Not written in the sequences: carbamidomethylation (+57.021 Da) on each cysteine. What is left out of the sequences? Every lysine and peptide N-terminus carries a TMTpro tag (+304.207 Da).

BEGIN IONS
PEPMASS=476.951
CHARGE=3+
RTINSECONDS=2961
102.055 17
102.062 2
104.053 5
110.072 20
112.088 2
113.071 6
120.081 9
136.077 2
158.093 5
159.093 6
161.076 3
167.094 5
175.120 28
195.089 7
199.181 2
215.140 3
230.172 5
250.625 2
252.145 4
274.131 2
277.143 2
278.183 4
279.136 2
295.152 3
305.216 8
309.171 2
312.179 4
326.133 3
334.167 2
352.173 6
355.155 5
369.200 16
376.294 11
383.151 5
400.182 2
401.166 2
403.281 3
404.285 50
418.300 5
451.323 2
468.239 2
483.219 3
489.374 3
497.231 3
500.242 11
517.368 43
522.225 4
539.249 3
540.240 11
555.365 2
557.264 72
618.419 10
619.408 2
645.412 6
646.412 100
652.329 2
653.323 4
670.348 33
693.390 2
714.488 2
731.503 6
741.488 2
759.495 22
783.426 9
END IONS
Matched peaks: 102.055 Imm-E, 104.053 Imm-M, 110.072 Imm-H, 112.088 Imm-R-NH3, 158.093 y1-NH3, 167.094 internal-GH-CO, 175.120 y1, 195.089 internal-GH, 250.625 y4++, 279.136 y5++, 295.152 y2-NH3, 305.216 cleaved tag, 312.179 y2, 352.173 y3-NH3, 369.200 y3, 383.151 internal-GMGH, 404.285 b1, 483.219 y4-NH3, 489.374 a2, 500.242 y4, 517.368 b2, 540.240 y5-NH3, 557.264 y5, 618.419 a3, 646.412 b3, 653.323 y6-NH3, 670.348 y6, 731.503 a4, 741.488 b4-H2O, 759.495 b4, 783.426 y7
Call: VLELLGMGHR (prob. 99%)
Explained intensity: 82%
Cleavages seen: 9 of 9
Source protein: Isoform 3 of Rab GTPase-activating protein 1-like (Rabgap1l, A6H6A9-3)
Protein positions: 39-48
Protein's organism: Mus musculus
Neutral mass: 1427.831 Da

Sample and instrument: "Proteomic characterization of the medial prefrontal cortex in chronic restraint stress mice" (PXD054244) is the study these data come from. Organism: Mus musculus. Sample conditions: material: medial prefrontal cortex. Peptides were produced with trypsin as the protease. The mass spectrometer used for acquisition was Orbitrap Fusion Lumos.